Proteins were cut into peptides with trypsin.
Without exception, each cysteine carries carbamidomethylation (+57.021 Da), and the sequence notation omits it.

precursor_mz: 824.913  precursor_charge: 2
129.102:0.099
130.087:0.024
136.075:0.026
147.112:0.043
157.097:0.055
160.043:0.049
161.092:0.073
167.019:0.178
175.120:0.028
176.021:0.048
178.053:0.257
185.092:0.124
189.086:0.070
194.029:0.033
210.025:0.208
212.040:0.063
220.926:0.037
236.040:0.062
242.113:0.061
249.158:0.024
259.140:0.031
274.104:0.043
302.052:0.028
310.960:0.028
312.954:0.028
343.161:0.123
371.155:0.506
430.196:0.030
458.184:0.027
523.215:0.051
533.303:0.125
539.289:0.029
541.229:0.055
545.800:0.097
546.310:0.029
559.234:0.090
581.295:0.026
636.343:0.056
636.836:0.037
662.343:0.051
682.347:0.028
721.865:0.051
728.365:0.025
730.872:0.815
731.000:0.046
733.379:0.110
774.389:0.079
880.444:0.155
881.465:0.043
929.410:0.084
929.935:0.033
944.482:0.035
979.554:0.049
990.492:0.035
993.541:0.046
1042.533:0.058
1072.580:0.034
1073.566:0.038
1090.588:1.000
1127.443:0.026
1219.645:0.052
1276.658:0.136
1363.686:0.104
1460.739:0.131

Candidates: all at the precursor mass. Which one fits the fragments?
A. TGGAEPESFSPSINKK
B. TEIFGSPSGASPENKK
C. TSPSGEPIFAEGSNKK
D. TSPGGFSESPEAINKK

Answer: C
Matched b and y ions: 2 for A, 2 for B, 18 for C and 8 for D.

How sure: almost certain, 99%
Annotation:
* 147.11 = y1 +K
* 533.30 = y5
* 662.34 = y6 +E
* 733.38 = y7 +A
* 880.44 = y8 +F
* 993.54 = y9 +I
* 1090.59 = y10 +P
* 545.80 = y10++
* 1219.65 = y11 +E
* 1276.66 = y12 +G
* 1363.69 = y13 +S
* 682.35 = y13++
* 1460.74 = y14 +P
* 730.87 = y14++
* 774.39 = y15++ +S
* 189.09 = b2 +TS
* 430.20 = b5 +PSG
* 559.23 = b6 +E
* 129.10 = y1-H2O
* 130.09 = y1-NH3
* 1072.58 = y10-H2O
* 1073.57 = y10-NH3
* 721.87 = y14-H2O++
* 541.23 = b6-H2O
* 161.09 = a2
* 157.10 = internal-SP-CO
* 185.09 = internal-SP
* 242.11 = internal-PSG
* 274.10 = internal-SGE
* 371.16 = internal-PSGE
* 581.30 = internal-PSGEPI